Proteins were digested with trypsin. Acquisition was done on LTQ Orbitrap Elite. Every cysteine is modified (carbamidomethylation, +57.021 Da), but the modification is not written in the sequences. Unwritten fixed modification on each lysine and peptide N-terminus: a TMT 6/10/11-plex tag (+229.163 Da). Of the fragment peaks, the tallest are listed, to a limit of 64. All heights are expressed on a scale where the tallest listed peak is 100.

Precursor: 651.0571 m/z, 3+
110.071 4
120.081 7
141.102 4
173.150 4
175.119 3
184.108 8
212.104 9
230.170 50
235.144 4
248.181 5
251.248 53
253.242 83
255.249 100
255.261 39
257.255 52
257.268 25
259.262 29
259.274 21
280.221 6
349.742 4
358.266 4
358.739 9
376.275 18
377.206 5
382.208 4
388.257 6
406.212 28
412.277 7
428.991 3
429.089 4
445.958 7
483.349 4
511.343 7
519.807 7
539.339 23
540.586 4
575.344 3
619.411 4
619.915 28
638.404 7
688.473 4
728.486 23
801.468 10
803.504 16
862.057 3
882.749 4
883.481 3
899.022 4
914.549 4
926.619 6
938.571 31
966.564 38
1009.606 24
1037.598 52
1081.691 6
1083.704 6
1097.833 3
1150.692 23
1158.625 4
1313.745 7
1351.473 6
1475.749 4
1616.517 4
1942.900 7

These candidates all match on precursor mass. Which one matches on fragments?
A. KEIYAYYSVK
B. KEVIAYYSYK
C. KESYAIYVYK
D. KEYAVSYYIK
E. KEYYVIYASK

Option C: KESYAIYVYK.

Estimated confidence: confident, 99%
Fragment ions: 230.170: whole tag, 358.266: y1-H2O, 358.739: b2++, 376.275: y1, 539.339: y2, 638.404: y3, 688.473: a2, 801.468: y4, 803.504: b3, 914.549: y5, 938.571: a4, 966.564: b4, 1009.606: a5, 1037.598: b5, 1150.692: b6, 1313.745: b7